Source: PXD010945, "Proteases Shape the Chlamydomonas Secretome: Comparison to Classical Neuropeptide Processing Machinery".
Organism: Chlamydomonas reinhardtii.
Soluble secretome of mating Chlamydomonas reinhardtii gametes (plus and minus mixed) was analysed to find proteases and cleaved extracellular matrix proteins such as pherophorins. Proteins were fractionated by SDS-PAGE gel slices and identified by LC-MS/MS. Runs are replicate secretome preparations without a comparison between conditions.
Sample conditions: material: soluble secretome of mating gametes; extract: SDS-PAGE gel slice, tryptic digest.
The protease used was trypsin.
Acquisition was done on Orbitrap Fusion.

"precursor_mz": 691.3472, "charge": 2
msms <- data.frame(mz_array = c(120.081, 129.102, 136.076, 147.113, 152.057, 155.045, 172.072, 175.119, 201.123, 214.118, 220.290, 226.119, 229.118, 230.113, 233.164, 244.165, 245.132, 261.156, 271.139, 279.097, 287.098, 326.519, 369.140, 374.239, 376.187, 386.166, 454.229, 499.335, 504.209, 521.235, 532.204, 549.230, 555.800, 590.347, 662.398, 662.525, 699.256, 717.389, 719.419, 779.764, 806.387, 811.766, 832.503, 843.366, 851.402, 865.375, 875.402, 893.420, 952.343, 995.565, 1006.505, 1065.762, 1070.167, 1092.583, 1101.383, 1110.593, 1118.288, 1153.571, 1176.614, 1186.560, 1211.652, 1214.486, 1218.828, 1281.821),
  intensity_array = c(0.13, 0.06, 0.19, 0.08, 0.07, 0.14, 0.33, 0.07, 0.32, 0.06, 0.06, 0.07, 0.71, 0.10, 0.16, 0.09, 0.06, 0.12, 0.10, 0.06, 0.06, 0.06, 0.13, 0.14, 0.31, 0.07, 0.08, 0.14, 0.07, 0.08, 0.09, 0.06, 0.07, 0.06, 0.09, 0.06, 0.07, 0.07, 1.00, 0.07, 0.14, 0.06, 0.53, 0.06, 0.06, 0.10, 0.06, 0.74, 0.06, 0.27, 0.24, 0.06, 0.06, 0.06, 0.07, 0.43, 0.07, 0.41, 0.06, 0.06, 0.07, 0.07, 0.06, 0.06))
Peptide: VEFLSSSEEINK, 99%
Modifications: none
Calculated mass: 1380.6773 Da
Error: +1.9 ppm
Share of listed intensity explained: 36%
Bond coverage: 7 of 11
Taxon: Chlamydomonas reinhardtii
Precursor neutral mass: 1380.680 Da
Residues the ladder does not order: V1-E2, S6-E9
Assignments: {"120.081": "imm F", "129.102": "y(1)-H2O+", "147.113": "y(1)+", "201.123": "a(2)+", "229.118": "b(2)+", "261.156": "y(2)+", "374.239": "y(3)+", "376.187": "b(3)+", "806.387": "y(7)+", "875.402": "y(8)-H2O+", "893.420": "y(8)+", "1006.505": "y(9)+", "1153.571": "y(10)+"}